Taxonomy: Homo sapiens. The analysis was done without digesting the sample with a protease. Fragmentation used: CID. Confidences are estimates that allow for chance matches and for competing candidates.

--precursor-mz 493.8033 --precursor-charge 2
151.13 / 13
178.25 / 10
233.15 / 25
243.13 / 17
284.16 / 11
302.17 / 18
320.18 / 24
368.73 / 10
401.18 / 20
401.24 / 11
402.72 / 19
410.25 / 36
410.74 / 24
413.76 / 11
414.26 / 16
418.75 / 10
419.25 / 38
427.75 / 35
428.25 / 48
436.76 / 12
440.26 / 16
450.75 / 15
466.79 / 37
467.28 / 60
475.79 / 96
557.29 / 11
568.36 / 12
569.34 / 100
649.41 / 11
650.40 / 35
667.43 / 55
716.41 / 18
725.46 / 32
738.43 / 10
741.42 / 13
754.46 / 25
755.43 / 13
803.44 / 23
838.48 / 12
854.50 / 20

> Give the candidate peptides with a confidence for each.
QLRGLVSTL, 98%

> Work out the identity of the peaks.
233.15 -> y2; 320.18 -> y3; 419.25 -> y4; 568.36 -> b5; 667.43 -> b6; 754.46 -> b7; 428.25 -> b8^2; 302.17 -> y3-18; 401.24 -> y4-18; 649.41 -> b6-18; 650.40 -> b6-17; 368.73 -> b7-18^2; 838.48 -> b8-17